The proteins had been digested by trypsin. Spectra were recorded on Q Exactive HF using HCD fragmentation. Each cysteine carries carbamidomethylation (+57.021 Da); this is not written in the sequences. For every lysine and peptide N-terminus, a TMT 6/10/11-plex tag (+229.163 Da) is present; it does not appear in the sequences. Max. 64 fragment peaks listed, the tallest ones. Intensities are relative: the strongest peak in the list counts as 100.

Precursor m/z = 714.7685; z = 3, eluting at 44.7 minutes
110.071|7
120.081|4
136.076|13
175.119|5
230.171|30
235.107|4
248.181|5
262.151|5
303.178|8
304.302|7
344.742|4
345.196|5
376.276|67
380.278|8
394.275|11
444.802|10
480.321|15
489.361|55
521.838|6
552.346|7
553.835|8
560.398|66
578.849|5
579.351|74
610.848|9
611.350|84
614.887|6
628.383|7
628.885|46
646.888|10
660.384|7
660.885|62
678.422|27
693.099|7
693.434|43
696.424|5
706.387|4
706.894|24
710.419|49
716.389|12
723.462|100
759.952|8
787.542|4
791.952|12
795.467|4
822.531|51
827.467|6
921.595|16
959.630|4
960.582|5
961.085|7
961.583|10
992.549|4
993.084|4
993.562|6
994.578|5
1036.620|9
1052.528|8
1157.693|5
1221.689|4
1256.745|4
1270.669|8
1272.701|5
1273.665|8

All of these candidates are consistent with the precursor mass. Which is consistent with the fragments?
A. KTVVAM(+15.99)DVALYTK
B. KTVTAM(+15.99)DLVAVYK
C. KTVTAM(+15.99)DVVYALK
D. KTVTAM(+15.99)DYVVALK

KTVTAM(+15.99)DVVYALK, labeled C.

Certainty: high, 99%
Interpreted peaks: {"immonium Y": 136.076, "tag ion": 230.171, "internal YA": 235.107, "b2²⁺": 344.742, "y1": 376.276, "b3²⁺": 394.275, "b4²⁺": 444.802, "b5²⁺": 480.321, "y2": 489.361, "b6²⁺": 553.835, "y3": 560.398, "b7²⁺": 611.350, "b8²⁺": 660.885, "precursor-CH4SO³⁺": 693.434, "b9²⁺": 710.419, "y4": 723.462, "b3": 787.542, "b10²⁺": 791.952, "y5": 822.531, "b11²⁺": 827.467, "y6": 921.595, "b5": 959.630, "y7": 1036.620, "b7-CH4SO": 1157.693, "b7": 1221.689}